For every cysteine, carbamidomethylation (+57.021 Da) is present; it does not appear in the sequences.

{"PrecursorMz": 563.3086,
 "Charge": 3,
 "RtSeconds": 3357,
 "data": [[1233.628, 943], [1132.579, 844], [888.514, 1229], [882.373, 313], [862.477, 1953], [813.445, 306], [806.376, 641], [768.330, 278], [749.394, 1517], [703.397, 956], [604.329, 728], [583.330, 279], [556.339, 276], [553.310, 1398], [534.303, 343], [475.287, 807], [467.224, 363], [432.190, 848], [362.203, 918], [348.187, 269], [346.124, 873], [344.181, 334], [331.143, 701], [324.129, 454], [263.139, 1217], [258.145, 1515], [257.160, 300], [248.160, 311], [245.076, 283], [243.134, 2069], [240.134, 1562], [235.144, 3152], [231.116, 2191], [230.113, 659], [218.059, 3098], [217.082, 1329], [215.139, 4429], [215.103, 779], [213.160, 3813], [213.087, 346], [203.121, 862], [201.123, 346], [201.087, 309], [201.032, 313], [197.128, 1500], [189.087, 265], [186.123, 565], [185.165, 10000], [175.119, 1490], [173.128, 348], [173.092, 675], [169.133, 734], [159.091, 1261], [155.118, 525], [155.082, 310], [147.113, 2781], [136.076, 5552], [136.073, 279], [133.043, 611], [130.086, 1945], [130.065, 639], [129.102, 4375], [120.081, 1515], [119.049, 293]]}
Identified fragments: 185.165: a2, 129.102: y1-18, 213.160: b2, 147.113: y1, 130.086: y1-17, 258.145: y2-17, 888.514: y8, 703.397: y6, 1233.628: y11, 362.203: y3, 346.124: internal ETD, 1132.579: y10, 475.287: y4, 604.329: y5, 173.092: y3-17^2, 344.181: internal IET, 257.160: y2-18, 556.339: b5
Candidate: IVIETDEGKVELSQK (confidence 99%)
Modified residues: none
Elemental formula: C73H126N18O27
Error: -0.0 ppm
Matched intensity: 41%
Bonds covered: 9 of 14
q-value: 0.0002
Order not fixed by the main ion series: I1-V2, I3-E4, D6-E7, G8-K9, S13-Q14

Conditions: Enzymatic digestion was performed using trypsin. The spectra were recorded on Q Exactive.